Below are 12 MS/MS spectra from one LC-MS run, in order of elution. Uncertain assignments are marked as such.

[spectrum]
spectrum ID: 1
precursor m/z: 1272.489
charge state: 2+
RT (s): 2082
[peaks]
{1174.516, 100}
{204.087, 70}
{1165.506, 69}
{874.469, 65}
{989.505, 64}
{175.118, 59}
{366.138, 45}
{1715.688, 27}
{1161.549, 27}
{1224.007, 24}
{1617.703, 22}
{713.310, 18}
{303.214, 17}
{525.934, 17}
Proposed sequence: TGVTS(+79.97)TSDS(+79.97)EEEGDDQEGEKKR
Probability: 0.25
Also possible: TGVT(+79.97)STSDS(+79.97)EEEGDDQEGEKKR - 0.15; TGVTST(+79.97)SDS(+79.97)EEEGDDQEGEKKR - 0.15; TGVTSTS(+79.97)DS(+79.97)EEEGDDQEGEKKR - 0.15; something else - 0.30
Localization is not certain.
Labelled peaks for the leading candidate: y1 175.118 | y2 303.214 | y7 874.469 | y8 989.505 | y10 1161.549 | y14-H3PO4 1617.703 | y14 1715.688

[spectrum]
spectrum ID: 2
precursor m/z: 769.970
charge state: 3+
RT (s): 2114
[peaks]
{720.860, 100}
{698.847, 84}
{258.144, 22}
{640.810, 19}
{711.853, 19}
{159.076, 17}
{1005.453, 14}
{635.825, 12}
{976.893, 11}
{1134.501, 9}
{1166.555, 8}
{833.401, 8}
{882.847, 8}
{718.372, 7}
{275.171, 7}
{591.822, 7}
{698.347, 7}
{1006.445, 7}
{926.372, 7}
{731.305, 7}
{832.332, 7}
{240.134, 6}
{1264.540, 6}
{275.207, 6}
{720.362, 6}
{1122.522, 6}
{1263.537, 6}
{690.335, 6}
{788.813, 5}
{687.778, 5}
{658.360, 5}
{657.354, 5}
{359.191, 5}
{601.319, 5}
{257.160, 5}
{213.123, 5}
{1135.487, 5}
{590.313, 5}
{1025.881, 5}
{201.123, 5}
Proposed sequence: TGVTSTSDS(+79.97)EEEGDDQEGEKK
Probability: 0.95
Modifications: phosphorylation on S9
Share of listed intensity explained: 31%
Residues whose order the peaks leave open: T1-G2, S5-E10, G13-D14, E17-E19
Labelled peaks: b2 159.076 | b3-H2O 240.134 | b3 258.144 | y2 275.207 | b4 359.191 | y5 590.313 | y6 718.372 | y13-H3PO4++ 731.305 | y14-H3PO4++ 788.813 | y15-H3PO4++ 832.332 | y7 833.401 | y16-H3PO4++ 882.847 | y17-H3PO4++ 926.372 | y18-H3PO4++ 976.893 | y9 1005.453 | y18++ 1025.881 | y11 1263.537 | y11 iso1 1264.540

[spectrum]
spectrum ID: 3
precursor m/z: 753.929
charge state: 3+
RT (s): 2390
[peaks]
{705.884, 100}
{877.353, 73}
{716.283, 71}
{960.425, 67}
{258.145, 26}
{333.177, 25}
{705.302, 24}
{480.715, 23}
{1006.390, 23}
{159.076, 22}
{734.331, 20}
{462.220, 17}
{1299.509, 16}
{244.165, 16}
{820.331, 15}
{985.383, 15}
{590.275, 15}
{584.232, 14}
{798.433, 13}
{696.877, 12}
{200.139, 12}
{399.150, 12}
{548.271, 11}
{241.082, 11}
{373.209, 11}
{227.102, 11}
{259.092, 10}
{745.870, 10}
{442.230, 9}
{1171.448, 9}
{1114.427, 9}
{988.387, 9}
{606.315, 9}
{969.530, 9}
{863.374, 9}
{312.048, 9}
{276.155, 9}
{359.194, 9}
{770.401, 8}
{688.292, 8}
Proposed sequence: TGVTSTS(+79.97)DS(+79.97)EEEGDDQEGEK
Probability: 0.25
Also possible: TGVTS(+79.97)TSDS(+79.97)EEEGDDQEGEK - 0.20; TGVTS(+79.97)TS(+79.97)DSEEEGDDQEGEK - 0.15; TGVTST(+79.97)SDS(+79.97)EEEGDDQEGEK - 0.15; something else - 0.25
Localization is not certain.
Labelled peaks for the leading candidate: b2 159.076 | b3 258.145 | y2 276.155 | y3 333.177 | b4 359.194 | y4 462.220 | y5 590.275 | y6 705.302 | y7 820.331 | y8 877.353 | y9-H2O 988.387 | y9 1006.390

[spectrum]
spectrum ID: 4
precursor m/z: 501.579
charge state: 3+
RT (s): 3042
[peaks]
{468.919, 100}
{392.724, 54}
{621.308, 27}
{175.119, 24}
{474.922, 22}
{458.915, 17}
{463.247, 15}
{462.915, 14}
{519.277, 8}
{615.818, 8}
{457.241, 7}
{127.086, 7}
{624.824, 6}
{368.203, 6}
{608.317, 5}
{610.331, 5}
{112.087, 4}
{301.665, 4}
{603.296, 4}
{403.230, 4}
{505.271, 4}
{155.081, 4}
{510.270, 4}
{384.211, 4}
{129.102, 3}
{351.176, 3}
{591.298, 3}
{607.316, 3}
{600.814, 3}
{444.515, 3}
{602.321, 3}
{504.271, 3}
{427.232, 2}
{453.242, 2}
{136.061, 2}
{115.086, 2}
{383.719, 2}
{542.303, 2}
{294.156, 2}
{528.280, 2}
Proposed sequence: GPGRPSS(+79.97)PQRLDR
Probability: 0.98
Modifications: phosphorylation on S7
Share of listed intensity explained: 66%
Source protein: CD2 antigen cytoplasmic tail-binding protein 2 (CD2BP2, H9Z4B4)
Protein's organism: Macaca mulatta
Residues whose order the peaks leave open: G1-P2, G3-R4, P5-S7, P8-R10, L11-D12
Labelled peaks: immonium R-NH3 112.087 | a2 127.086 | b2 155.081 | y1 175.119 | b4-NH3 351.176 | b4 368.203 | y6-H2O++ 383.719 | y6-NH3++ 384.211 | y6++ 392.724 | y3 403.230 | y7-H3PO4++ 427.232 | prec-H3PO4+++ 468.919 | y9-H3PO4++ 519.277 | y4-NH3 542.303 | internal-PQRLD 610.331 | b12-H3PO4++ 615.818 | b7-H3PO4 621.308

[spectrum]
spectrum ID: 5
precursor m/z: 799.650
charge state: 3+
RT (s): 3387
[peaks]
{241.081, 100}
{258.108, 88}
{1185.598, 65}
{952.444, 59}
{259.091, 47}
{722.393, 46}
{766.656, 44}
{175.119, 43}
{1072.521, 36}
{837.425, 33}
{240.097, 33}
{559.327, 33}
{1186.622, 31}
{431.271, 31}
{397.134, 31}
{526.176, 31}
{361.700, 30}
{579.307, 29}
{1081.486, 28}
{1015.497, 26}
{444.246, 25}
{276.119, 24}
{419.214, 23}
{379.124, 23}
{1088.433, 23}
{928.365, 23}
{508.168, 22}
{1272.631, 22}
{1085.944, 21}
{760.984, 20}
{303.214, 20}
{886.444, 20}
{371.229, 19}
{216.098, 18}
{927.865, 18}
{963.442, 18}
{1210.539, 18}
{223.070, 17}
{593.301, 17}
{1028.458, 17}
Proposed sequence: KLEKEEEEGISQES(+79.97)S(+79.97)EEEQ
Probability: 0.85
Also possible: something else - 0.15
Modifications: phosphorylation on S14 and phosphorylation on S15
Share of listed intensity explained: 30%
Residues whose order the peaks leave open: K1-E3, K4-E7, Q12-E17, E18-Q19
Labelled peaks: y2-H2O 258.108 | y2-NH3 259.091 | y2 276.119 | b3 371.229 | b10++ 593.301 | b7 886.444 | b8 1015.497 | b9 1072.521 | y18-H3PO4++ 1085.944 | b10 1185.598 | b11 1272.631
Likely co-fragmented peptide: KSLDS(+79.97)DESEDEEDDYQQKR [z=3] - y1 175.119 | y2 303.214 | y3 431.271 | b4 444.246 | y4 559.327 | y5 722.393 | y6 837.425 | y7 952.444 | y8 1081.486 | y9 1210.539

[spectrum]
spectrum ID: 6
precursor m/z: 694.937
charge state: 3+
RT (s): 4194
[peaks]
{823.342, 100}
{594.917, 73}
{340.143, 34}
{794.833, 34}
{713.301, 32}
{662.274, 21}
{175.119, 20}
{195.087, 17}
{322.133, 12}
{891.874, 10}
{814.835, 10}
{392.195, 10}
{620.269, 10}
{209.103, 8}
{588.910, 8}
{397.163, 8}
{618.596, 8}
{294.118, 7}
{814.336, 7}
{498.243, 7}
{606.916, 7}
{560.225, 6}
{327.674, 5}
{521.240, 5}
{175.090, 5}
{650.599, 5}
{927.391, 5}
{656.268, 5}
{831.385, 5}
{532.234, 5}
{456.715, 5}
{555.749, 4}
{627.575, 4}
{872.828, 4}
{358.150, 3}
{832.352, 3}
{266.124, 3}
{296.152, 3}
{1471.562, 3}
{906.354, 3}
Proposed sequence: MAHGYGEES(+79.97)EEERGHER
Probability: 0.99
Modifications: phosphorylation on S9
Share of listed intensity explained: 72%
Residues whose order the peaks leave open: M1-A2, G6-S9, G14-E16
Labelled peaks: a2 175.090 | y1 175.119 | internal-HG 195.087 | internal-AH 209.103 | internal-AHG 266.124 | b3-H2O 322.133 | y5++ 327.674 | b3 340.143 | internal-HGY 358.150 | y6++ 392.195 | b4 397.163 | y7++ 456.715 | y4 498.243 | y8++ 521.240 | a5 532.234 | y9-H3PO4++ 555.749 | b5 560.225 | y10-H3PO4++ 620.269 | y15+++ 627.575 | prec-H3PO4+++ 662.274 | y12-H3PO4++ 713.301 | y13-H3PO4++ 794.833 | y14-H3PO4++ 823.342 | y15-H3PO4++ 891.874 | y16-H3PO4++ 927.391

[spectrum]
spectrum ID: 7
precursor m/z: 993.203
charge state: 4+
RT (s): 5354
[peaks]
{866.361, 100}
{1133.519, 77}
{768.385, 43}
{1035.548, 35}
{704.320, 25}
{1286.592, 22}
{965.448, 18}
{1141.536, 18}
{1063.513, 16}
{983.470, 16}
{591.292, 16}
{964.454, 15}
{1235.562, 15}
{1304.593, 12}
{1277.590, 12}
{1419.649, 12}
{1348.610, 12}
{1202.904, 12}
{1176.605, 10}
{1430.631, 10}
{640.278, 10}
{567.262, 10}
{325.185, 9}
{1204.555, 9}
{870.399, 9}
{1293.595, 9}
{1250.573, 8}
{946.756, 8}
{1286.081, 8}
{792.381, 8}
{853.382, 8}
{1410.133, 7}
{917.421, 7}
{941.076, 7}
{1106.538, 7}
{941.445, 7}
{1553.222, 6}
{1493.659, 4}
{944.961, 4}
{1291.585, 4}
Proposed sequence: HEPVQPSAHHSAEPAEAGKAETSEGSGSAPAVPEASAS(+79.97)PK
Probability: 0.75
Also possible: HEPVQPSAHHSAEPAEAGKAETSEGSGSAPAVPEAS(+79.97)ASPK - 0.15
Localization is not certain.
Labelled peaks for the leading candidate: internal-PVQ 325.185 | y11++ 567.262 | b5 591.292 | y6 640.278 | b13++ 704.320 | y8-H3PO4 768.385 | y8 866.361 | y9 965.448 | b9 983.470 | y11-H3PO4 1035.548 | y11 1133.519 | y12 1204.555 | y13 1291.585 | y14 1348.610 | b29-H2O++ 1410.133

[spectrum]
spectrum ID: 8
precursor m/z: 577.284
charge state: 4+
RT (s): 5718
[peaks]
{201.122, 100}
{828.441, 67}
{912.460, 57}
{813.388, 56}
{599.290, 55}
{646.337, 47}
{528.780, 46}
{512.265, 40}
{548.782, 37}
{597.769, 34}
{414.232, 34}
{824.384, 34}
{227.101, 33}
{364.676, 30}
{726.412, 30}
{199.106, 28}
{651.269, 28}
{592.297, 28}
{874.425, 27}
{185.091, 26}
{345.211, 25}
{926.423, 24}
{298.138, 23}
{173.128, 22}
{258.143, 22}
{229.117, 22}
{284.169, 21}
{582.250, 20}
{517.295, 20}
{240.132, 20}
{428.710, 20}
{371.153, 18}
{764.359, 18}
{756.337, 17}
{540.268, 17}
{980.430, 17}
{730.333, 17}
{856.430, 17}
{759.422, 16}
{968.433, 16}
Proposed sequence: SPEKIEEVLSPEGSPSKS(+79.97)PTK
Probability: 0.85
Also possible: something else - 0.15
Modifications: phosphorylation on S18
Share of listed intensity explained: 32%
Residues whose order the peaks leave open: S1-P2, E3-E7, L9-S10, P11-E12, G13-S14, P15-S18, P19-K21
Labelled peaks: b2 185.091 | y3 345.211 | internal-SPEG 371.153 | y4-H3PO4 414.232 | y11-H3PO4++ 548.782 | y12-H3PO4++ 592.297 | y11++ 597.769 | y7-H3PO4 726.412 | b7 813.388 | y7 824.384 | b8 912.460 | y9 968.433

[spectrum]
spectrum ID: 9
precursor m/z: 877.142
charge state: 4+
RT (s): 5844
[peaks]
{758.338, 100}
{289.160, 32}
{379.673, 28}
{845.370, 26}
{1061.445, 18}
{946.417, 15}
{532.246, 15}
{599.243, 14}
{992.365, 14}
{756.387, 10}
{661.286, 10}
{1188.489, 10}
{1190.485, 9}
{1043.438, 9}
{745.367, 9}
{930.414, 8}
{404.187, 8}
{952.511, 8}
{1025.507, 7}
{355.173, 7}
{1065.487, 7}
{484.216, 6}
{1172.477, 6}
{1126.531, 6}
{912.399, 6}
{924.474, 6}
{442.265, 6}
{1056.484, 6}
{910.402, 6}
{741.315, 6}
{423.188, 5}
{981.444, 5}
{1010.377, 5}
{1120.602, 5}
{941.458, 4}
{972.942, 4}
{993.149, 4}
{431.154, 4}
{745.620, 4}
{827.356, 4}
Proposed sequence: ETS(+79.97)PTREEPVGEQKELAPAWEDTSPEQDNR
Probability: 0.70
Also possible: ET(+79.97)SPTREEPVGEQKELAPAWEDTSPEQDNR - 0.10; ETSPT(+79.97)REEPVGEQKELAPAWEDTSPEQDNR - 0.10
Localization is not certain.
Labelled peaks for the leading candidate: y2 289.160 | internal-PAW 355.173 | y6++ 379.673 | y3 404.187 | y7++ 423.188 | internal-WED 431.154 | internal-KELA 442.265 | internal-PAWE 484.216 | y4 532.246 | internal-PAWED 599.243 | y5 661.286 | y6-NH3 741.315 | y6 758.338 | y7-H2O 827.356 | y7 845.370 | b8-H3PO4 912.399 | y8 946.417 | b17++ 981.444 | b8-H2O 992.365 | b8 1010.377 | y9-H2O 1043.438 | b19-H2O++ 1056.484 | y9 1061.445 | b19++ 1065.487 | y10-H2O 1172.477 | b10-H2O 1188.489 | y10 1190.485

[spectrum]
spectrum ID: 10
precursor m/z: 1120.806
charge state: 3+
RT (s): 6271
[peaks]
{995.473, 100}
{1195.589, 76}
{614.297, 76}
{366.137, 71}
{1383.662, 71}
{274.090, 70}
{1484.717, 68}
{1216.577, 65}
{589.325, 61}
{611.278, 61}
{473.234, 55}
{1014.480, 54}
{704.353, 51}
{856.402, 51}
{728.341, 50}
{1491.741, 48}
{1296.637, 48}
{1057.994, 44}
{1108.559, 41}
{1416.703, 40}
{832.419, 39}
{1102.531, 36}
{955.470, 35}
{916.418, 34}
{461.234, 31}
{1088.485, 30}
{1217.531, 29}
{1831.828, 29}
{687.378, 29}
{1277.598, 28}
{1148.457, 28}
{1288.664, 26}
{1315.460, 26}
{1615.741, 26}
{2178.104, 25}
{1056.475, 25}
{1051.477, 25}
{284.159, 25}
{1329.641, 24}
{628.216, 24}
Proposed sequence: SEKQS(+79.97)S(+79.97)PDQVSPVSEMTSTSLYQDKQEGK
Probability: 0.85
Also possible: something else - 0.15
Modifications: phosphorylation on S5 and phosphorylation on S6
Share of listed intensity explained: 53%
Residues whose order the peaks leave open: S1-Q4, P7-V10, P12-V13, S14-E15, Q26-K29
Labelled peaks: internal-VSP 284.159 | y4 461.234 | b4 473.234 | y5 589.325 | y6 704.353 | y7 832.419 | y16++ 916.418 | y8 995.473 | y18++ 1014.480 | y19++ 1057.994 | y9 1108.559 | b10-H3PO4 1148.457 | y10 1195.589 | y23++ 1277.598 | y11 1296.637 | b11-H2O 1315.460 | y12 1383.662 | y13 1484.717 | y14 1615.741 | y16 1831.828

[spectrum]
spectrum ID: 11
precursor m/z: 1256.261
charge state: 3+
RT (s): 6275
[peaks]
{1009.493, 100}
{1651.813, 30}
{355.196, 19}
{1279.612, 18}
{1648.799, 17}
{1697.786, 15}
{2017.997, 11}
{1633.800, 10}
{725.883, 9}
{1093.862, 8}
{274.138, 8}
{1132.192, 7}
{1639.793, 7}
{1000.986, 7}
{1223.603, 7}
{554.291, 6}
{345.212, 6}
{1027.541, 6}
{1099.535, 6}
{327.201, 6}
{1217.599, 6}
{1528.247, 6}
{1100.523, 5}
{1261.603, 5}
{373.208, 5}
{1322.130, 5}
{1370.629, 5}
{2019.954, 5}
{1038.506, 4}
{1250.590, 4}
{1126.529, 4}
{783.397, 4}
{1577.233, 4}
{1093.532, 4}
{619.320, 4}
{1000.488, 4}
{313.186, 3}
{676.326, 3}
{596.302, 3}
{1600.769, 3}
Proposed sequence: ATTVPGSPSKTPEEVST(+79.97)PPEEDRLYLQTPTSSER
Probability: 0.75
Also possible: ATTVPGSPSKTPEEVS(+79.97)TPPEEDRLYLQTPTSSER - 0.10
Localization is not certain.
Labelled peaks for the leading candidate: b3 274.138 | internal-PSK 313.186 | internal-KTP 327.201 | a4 345.212 | b4-H2O 355.196 | b4 373.208 | b12-NH3++ 554.291 | b7-H2O 596.302 | y6 676.326 | y12++ 725.883 | y13++ 783.397 | y17-NH3++ 1000.986 | y17++ 1009.493 | b11 1027.541 | prec-H3PO4+++ 1223.603 | prec-NH3+++ 1250.590 | y23++ 1370.629 | y27-H3PO4++ 1528.247 | y27++ 1577.233 | b31-H3PO4++ 1639.793 | y30-H3PO4++ 1648.799 | b17-H3PO4 1651.813 | y30++ 1697.786 | y17 2017.997

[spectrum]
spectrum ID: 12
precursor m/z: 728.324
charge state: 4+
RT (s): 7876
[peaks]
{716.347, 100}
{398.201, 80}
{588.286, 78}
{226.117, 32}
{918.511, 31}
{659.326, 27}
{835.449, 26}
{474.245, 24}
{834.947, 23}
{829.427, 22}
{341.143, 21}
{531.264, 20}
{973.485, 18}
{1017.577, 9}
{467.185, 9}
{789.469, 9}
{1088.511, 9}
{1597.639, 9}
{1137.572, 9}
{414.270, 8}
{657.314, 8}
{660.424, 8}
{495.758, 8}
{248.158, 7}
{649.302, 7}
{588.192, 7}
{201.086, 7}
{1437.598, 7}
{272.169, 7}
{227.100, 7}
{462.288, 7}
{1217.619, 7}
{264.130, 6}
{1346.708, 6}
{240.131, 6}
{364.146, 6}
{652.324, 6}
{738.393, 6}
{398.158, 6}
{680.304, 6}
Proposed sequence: DSS(+79.97)PPGPRPTAFFC(+57.02)PQDGSLGAGGPAMR
Probability: 0.60
Also possible: DS(+79.97)SPPGPRPTAFFC(+57.02)PQDGSLGAGGPAMR - 0.20; DSSPPGPRPT(+79.97)AFFC(+57.02)PQDGSLGAGGPAMR - 0.10
Localization is not certain.
Source protein: G protein-regulated inducer of neurite outgrowth 1 (GPRIN1, H9FPJ5)
Protein's organism: Macaca mulatta
Labelled peaks for the leading candidate: internal-PQ 226.117 | internal-PQD 341.143 | y4 474.245 | y5 531.264 | y6 588.286 | y14++ 657.314 | y7 659.326 | y8 716.347 | y9 829.427 | y11 973.485 | y12 1088.511 | b13 1437.598 | b14 1597.639

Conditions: Organisms in this study: Macaca mulatta and Rattus norvegicus. Experimental condition: material: dorsolateral prefrontal cortex; time: 19.5 years of age; age group: aged, low tau phosphorylation; extract: heat-stable fraction, TiO2 phosphopeptide enrichment. The peptides result from digestion with trypsin. Measured on Q Exactive.